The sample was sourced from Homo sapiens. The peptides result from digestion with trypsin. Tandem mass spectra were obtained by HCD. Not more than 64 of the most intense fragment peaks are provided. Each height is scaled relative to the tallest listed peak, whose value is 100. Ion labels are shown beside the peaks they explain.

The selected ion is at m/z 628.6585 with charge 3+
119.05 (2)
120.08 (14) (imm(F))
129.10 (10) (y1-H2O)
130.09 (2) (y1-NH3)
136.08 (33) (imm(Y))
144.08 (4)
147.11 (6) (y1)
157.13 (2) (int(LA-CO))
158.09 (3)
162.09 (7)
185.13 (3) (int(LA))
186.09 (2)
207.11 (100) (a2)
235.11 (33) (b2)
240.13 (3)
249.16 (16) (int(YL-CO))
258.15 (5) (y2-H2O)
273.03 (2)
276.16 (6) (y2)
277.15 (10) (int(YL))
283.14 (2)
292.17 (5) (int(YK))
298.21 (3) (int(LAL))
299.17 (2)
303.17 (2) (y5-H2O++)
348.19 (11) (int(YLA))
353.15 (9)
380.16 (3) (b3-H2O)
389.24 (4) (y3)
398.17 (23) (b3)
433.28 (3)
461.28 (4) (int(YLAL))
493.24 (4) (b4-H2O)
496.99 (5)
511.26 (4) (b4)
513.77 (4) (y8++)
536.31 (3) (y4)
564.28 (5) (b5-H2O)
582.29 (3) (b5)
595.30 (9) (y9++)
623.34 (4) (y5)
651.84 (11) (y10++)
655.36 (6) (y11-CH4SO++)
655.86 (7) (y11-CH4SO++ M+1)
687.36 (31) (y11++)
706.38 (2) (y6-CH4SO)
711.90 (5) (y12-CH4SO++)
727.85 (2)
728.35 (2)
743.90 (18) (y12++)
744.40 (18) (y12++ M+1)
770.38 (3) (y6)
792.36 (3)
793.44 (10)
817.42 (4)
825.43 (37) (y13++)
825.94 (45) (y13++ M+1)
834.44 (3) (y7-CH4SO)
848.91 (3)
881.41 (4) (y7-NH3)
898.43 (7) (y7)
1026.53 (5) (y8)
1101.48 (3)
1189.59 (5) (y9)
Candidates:
1. SFYLALYKQM(ox)SFLEK (99%)
Calculated mass: 1882.9539 Da; From protein: Ribosome quality control complex subunit TCF25 (TCF25, Q9BQ70); Location: 342-356; Protein's organism: Homo sapiens